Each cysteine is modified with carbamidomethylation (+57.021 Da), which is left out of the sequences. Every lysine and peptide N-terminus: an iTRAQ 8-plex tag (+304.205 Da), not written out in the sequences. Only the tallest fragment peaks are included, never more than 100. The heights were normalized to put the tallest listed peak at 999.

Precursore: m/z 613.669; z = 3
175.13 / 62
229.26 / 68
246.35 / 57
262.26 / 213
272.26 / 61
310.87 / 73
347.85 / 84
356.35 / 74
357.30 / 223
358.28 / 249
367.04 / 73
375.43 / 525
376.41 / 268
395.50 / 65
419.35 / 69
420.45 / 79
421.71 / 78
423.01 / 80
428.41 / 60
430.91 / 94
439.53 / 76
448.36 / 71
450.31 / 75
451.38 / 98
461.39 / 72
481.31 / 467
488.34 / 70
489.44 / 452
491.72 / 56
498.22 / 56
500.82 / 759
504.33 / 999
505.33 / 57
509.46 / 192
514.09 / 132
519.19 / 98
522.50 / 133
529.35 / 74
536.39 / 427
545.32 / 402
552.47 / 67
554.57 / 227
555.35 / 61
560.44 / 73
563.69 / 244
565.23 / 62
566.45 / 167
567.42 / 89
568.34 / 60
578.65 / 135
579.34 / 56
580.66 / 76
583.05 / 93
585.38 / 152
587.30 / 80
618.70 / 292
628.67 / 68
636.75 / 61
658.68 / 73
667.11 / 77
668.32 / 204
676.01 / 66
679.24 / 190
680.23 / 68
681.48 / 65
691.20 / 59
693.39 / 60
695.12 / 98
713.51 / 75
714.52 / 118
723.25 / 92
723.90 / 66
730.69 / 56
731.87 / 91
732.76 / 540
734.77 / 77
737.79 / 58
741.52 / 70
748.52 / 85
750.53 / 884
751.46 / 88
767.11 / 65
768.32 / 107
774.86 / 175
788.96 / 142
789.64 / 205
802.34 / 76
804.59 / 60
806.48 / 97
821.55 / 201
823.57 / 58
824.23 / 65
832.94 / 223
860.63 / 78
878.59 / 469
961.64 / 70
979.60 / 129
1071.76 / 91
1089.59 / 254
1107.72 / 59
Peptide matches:
1. AIN[Deamidated]QQTGAFVEISR 80%
2. AINQ[Deamidated]QTGAFVEISR 15%
The fragments leave the site open.
Source protein: Far upstream element-binding protein 2 (Khsrp, Q99PF5); Residues: 450-463
Fragment annotation, taking the likeliest candidate: 504.33 = y4; 750.53 = y6; 500.82 = b7-H2O 2+; 732.76 = y13 2+; 375.43 = y3; 878.59 = y8; 489.44 = b2; 536.39 = b8-H2O 2+; 545.32 = b8 2+; 1089.59 = b8; 358.28 = y3-NH3; 554.57 = y10 2+; 357.30 = y3-H2O; 832.94 = b13 2+; 262.26 = y2; 789.64 = b12 2+; 668.32 = b10 2+; 821.55 = y7; 585.38 = y5-H2O; 979.60 = y9; 714.52 = b4-H2O; 430.91 = y8-H2O 2+ or b5 2+; 751.46 = y6 isotope; 961.64 = b6; 676.01 = y12 2+; 175.13 = y1; 1107.72 = y10; 505.33 = y4 isotope

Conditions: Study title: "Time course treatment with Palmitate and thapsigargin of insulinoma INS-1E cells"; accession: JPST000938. Taxonomy: Rattus rattus. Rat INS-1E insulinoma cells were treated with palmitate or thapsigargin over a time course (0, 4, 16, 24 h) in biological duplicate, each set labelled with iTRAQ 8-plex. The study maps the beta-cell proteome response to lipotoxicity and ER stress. Sample details: material: INS-1E insulinoma cells; strain: INS-1E. The enzyme used for digestion was trypsin. Instrument = LTQ Orbitrap Velos; fragmentation = CID. Expect fragment mass errors of up to 0.5 m/z.